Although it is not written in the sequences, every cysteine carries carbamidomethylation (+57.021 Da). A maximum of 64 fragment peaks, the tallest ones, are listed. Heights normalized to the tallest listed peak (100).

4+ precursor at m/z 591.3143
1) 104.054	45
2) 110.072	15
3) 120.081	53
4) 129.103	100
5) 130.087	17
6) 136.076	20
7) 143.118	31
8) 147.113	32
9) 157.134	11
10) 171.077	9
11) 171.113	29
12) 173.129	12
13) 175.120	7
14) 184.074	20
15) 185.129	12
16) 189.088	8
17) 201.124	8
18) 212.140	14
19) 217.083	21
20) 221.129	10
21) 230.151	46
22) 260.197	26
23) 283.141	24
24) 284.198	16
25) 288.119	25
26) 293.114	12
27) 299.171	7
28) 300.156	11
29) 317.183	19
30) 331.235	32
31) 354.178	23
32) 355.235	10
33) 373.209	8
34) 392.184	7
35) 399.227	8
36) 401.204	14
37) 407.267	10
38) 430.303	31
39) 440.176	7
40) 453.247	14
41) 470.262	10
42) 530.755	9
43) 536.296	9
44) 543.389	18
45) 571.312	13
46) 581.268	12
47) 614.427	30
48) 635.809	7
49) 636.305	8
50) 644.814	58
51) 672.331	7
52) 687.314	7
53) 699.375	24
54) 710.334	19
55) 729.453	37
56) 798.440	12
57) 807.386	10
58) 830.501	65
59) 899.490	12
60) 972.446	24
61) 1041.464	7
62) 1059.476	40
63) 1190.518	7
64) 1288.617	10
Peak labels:
y1: 147.113
y2: 260.197
y3: 331.235
y4: 430.303
y5: 543.389
y6: 614.427
y7: 729.453
y8: 830.501
b2: 230.151
b3: 317.183
b10²⁺: 530.755
b10³⁺: 354.178
b12: 1288.617
b12²⁺: 644.814
b13²⁺: 710.334
y1-H2O: 129.103
y1-NH3: 130.087
b2-H2O: 212.140
b3-H2O: 299.171
b3-NH3: 300.156
b12-H2O²⁺: 635.809
b12-NH3²⁺: 636.305
internal VA-CO: 143.118
internal AI-CO: 157.134
internal ST-H2O: 171.077
internal VA: 171.113
internal AI: 185.129
internal ST: 189.088
internal TD: 217.083
internal AIV: 284.198
internal TDA: 288.119
internal AIVA: 355.235
internal YLD: 392.184
internal DAIV: 399.227
internal ITDA: 401.204
internal PSTHAS: 581.268
imm(M): 104.054
imm(H): 110.072
imm(Y): 136.076
Possible identities: {"TKSPSTHASYLDMITDAIVALK": "almost certain"}
Modifications: none | Chemical formula: C104H172N26O34S | Precursor error: +1.3 ppm | Explained intensity: 71% | Bonds covered: 13 of 21 | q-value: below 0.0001 | Precursor neutral mass: 2361.228 Da | Stretches of unproven order: T1-K2, P4-Y10, L11-D12

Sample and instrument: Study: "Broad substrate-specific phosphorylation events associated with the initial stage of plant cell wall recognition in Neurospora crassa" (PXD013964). Taxonomy: Neurospora crassa. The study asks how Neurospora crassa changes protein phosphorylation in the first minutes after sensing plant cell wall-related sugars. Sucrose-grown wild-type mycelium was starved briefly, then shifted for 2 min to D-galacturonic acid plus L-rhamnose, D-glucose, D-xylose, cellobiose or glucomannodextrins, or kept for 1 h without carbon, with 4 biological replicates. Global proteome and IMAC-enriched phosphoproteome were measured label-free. Experimental condition: strain: FGSC 2489; genotype: wild type; medium: Vogel's salts, pre-grown on 2% sucrose; treatment: D-xylose; dose: 2 mM; time: 2 minute. Peptides were generated by digestion with trypsin. Mass spectrometer used: Q Exactive.